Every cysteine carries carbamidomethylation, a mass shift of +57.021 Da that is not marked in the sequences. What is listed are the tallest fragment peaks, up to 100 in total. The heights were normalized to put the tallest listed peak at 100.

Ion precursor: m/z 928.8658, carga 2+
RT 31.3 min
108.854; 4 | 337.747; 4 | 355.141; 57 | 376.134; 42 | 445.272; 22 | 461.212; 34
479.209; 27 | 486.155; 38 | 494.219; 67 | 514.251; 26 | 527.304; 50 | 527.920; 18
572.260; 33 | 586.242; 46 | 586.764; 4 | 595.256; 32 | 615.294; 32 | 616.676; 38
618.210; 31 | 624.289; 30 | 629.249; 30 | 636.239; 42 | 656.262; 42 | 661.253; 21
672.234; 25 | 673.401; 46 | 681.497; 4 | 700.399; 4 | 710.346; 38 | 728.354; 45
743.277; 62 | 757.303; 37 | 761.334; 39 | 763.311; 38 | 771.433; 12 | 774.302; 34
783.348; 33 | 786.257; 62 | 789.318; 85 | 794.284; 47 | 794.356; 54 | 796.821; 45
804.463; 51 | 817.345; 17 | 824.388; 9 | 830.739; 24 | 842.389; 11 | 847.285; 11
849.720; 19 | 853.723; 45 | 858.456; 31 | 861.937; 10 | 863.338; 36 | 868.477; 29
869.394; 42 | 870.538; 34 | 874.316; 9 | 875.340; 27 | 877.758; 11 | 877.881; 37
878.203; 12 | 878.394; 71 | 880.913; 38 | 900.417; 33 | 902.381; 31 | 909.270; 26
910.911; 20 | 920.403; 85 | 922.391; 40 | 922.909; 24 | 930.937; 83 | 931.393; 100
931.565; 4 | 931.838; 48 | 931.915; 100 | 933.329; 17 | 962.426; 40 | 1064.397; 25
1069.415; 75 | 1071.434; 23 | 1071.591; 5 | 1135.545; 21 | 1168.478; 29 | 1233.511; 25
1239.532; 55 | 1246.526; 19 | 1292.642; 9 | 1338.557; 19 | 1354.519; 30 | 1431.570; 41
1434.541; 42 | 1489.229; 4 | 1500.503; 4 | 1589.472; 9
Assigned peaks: 494.219 is y4 | 794.356 is y7 | 1069.415 is y9 | 1168.478 is y10 | 618.210 is b5 | 1434.541 is b13 | 796.821 is y14-18(2+) | 486.155 is b4-17
Peptide matches:
1. DMQQDAVDCATQAM[Oxidation]EK (confidence 80%)

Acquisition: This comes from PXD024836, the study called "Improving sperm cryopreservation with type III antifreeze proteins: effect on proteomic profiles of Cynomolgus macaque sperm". Recorded for this sample: organism: Macaca fascicularis; material: sperm. Enzymatic digestion was performed using trypsin. MS/MS acquired on timsTOF Pro.